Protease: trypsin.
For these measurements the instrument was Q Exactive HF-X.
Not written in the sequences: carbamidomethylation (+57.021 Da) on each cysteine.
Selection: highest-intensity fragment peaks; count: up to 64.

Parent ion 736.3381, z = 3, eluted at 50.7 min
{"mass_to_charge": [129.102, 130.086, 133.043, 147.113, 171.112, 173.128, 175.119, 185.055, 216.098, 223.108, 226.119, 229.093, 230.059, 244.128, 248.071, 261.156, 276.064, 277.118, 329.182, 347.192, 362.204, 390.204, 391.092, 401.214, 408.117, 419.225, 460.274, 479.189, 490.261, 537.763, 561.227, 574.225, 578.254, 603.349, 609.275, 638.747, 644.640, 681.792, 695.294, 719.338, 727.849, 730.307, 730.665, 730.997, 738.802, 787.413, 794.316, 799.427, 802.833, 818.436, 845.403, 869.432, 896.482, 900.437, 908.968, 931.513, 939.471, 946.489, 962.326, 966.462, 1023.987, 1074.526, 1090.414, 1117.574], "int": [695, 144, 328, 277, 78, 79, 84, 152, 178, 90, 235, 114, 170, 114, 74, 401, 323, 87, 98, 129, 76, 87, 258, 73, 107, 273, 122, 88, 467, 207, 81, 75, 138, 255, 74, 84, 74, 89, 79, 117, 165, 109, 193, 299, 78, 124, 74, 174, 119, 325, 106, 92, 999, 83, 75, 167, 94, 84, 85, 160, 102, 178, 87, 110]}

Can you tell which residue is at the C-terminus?
Lysine, written K.

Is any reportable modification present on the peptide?
No, nothing to report.

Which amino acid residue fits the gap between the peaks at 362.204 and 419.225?
The spacing comes out at 57.021. That corresponds to glycine (G), residue mass 57.021.

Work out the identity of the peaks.
| m/z | ion |
|---|---|
| 147.113 | y1 +K |
| 261.156 | y2 +N |
| 362.204 | y3 +T |
| 419.225 | y4 +G |
| 490.261 | y5 +A |
| 603.349 | y6 +I |
| 818.436 | y8 +SQ |
| 931.513 | y9 +L |
| 1117.574 | y11 +GE |
| 787.413 | y15 2+ |
| 908.968 | y17 2+ +QD |
| 966.462 | y18 2+ +D |
| 1023.987 | y19 2+ +D |
| 276.064 | b2 +CD |
| 391.092 | b3 +D |
| 962.326 | b8 |
| 1090.414 | b9 +K |
| 574.225 | b10 2+ +G |
| 638.747 | b11 2+ +E |
| 695.294 | b12 2+ +L |
| 738.802 | b13 2+ +S |
| 802.833 | b14 2+ +Q |
| 129.102 | y1-H2O |
| 130.086 | y1-NH3 |
| 244.128 | y2-NH3 |
| 401.214 | y4-H2O |
| 900.437 | y17-NH3 2+ |
| 794.316 | b14-NH3 2+ |
| 133.043 | a1 |
| 248.071 | a2 |
| 730.665 | prec-NH3 3+ |
| 216.098 | internal-SQ |
| 329.182 | internal-LSQ |
| 730.997 | prec-NH3 3+ isotope |

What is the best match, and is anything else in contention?
CDDQDDRGKGELSQIAGTNK (0.99)

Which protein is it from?
Uncharacterized protein (DPMN_074713, A0A9D4BLY7, Dreissena polymorpha), residues 124 to 143.

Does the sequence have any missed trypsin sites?
2 (after R7 and K9).